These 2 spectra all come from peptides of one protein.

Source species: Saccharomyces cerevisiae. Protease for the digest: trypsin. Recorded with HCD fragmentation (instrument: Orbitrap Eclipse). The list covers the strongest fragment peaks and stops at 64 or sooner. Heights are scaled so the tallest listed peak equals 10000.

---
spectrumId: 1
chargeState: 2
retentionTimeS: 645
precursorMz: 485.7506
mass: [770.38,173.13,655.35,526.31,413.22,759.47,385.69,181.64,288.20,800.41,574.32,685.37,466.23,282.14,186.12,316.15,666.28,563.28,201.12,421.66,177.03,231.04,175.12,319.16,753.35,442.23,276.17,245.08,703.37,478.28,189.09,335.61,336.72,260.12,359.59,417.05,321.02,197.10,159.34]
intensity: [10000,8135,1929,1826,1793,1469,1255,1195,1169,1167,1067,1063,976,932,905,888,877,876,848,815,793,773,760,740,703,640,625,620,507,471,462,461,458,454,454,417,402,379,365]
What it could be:
* SIDELHTR, 99%
Peak annotations: [(175.12, "y1+"), (276.17, "y2+"), (413.22, "y3+"), (526.31, "y4+"), (655.35, "y5+"), (770.38, "y6+"), (385.69, "y6++"), (442.23, "y7++"), (201.12, "b2+"), (316.15, "b3+"), (753.35, "y6-NH3+"), (173.13, "a2+"), (245.08, "int(DE)")]

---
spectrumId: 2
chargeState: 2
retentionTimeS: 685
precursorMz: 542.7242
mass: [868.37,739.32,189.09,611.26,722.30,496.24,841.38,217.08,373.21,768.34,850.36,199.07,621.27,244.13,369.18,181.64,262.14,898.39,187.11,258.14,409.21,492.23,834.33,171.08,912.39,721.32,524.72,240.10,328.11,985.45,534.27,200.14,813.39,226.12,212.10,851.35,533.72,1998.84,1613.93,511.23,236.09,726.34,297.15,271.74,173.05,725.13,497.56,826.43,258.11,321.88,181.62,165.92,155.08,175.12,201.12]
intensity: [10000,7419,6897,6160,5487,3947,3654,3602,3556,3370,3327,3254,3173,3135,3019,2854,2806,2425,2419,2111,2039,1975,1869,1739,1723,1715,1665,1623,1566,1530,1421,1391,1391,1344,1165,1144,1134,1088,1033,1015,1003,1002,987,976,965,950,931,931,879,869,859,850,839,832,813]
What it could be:
* DTEQDSFDK, 99%
Peak annotations: [(262.14, "y2+"), (409.21, "y3+"), (496.24, "y4+"), (611.26, "y5+"), (739.32, "y6+"), (868.37, "y7+"), (217.08, "b2+"), (244.13, "y2-H2O+"), (722.30, "y6-NH3+"), (850.36, "y7-H2O+"), (851.35, "y7-NH3+"), (199.07, "b2-H2O+"), (328.11, "b3-H2O+"), (189.09, "a2+"), (533.72, "p-H2O++")]

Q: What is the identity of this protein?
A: Nucleotide exchange factor SIL1 (SIL1, Q08199).

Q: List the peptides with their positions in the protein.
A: SIDELHTR (335-342), DTEQDSFDK (388-396).

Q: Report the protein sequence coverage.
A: The protein has 421 residues and they cover 17 of them (4%).